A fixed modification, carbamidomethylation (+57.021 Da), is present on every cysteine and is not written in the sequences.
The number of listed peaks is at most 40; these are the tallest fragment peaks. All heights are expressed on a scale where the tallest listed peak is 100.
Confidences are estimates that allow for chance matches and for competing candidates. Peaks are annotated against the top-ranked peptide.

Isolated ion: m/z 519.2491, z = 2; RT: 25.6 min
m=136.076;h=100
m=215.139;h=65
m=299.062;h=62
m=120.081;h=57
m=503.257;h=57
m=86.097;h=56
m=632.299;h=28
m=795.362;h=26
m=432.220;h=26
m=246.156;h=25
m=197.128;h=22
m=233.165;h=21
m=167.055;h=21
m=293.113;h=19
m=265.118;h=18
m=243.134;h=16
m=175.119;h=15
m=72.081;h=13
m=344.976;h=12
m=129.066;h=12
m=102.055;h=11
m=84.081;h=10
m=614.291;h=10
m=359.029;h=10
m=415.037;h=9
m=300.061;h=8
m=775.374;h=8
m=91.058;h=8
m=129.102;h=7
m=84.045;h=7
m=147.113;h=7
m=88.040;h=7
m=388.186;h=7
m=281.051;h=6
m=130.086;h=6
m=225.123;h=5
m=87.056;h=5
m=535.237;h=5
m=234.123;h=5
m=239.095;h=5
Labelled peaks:
136.076	imm Y
215.139	a2
503.257	y5
86.097	imm L/I
632.299	y6
795.362	y7
432.220	y4
246.156	y2
293.113	int YE
265.118	int YE-CO
243.134	b2
175.119	y1
129.066	int AG
102.055	a1
614.291	y6-H2O
84.045	imm E-H2O
388.186	b3-H2O
225.123	b2-H2O
535.237	b4
Potential peptides:
  EIYEAGEAR (very strong, 99%)
Modifications: none
Molecular formula: C44H68N12O17
Monoisotopic mass: 1036.4825 Da
Backbone bonds with an ion: 6 of 8
From protein: Annexin (ANXA4, A0A671WMU2)
Protein positions: 195-203
Organism: Sparus aurata
Order taken from the database: E1-I2, G6-E7

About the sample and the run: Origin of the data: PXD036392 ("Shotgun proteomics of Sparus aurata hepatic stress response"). The sample comes from Sparus aurata. Sample conditions: material: liver; trial: hypoxia; time: 48 h. The enzyme used for digestion was trypsin. The experiment used Q Exactive as its mass spectrometer.